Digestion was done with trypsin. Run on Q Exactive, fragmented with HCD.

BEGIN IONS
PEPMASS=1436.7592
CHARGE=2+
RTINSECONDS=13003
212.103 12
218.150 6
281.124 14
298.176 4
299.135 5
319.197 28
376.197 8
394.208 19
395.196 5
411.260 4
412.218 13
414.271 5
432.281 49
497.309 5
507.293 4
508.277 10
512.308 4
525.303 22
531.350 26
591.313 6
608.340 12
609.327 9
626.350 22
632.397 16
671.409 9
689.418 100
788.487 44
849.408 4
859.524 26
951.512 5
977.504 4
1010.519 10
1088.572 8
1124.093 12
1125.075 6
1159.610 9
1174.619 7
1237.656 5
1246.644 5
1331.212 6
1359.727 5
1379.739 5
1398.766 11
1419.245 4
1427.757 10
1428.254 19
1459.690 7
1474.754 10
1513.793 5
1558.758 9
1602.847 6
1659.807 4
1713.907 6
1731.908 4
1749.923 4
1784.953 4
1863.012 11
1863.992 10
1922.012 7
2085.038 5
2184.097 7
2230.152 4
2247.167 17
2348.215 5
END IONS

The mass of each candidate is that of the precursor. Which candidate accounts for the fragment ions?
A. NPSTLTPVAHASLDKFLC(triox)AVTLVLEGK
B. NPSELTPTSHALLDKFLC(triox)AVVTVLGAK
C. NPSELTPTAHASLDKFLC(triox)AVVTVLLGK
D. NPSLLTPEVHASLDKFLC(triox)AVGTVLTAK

D
A count of matched b and y ions gives 4 for A, 5 for B, 4 for C and 36 for D.

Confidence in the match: 90%
Peak assignments: 212.103 -> b2, 218.150 -> y2, 281.124 -> b3-H2O, 298.176 -> internal PSL, 299.135 -> b3, 319.197 -> y3, 394.208 -> b4-H2O, 395.196 -> b4-NH3, 411.260 -> internal PSLL, 412.218 -> b4, 414.271 -> y4-H2O, 432.281 -> y4, 497.309 -> a5, 507.293 -> b5-H2O, 508.277 -> b5-NH3, 512.308 -> internal PSLLT, 525.303 -> b5, 531.350 -> y5, 608.340 -> b6-H2O, 609.327 -> b6-NH3, 626.350 -> b6, 632.397 -> y6, 671.409 -> y7-H2O, 689.418 -> y7, 788.487 -> y8, 859.524 -> y9, 951.512 -> b9, 1010.519 -> y10, 1088.572 -> b10, 1124.093 -> y21++, 1159.610 -> b11, 1174.619 -> y22++, 1246.644 -> b12, 1331.212 -> y25++, 1359.727 -> b13, 1379.739 -> y26++, 1398.766 -> y13, 1427.757 -> precursor-H2O++, 1428.254 -> precursor-NH3++, 1474.754 -> b14, 1513.793 -> y14, 1602.847 -> b15, 1713.907 -> y16, 1731.908 -> b16-H2O, 1749.923 -> b16, 1784.953 -> y17, 1863.012 -> b17, 1922.012 -> y18, 2085.038 -> b19, 2184.097 -> b20, 2230.152 -> y21-NH3, 2247.167 -> y21, 2348.215 -> y22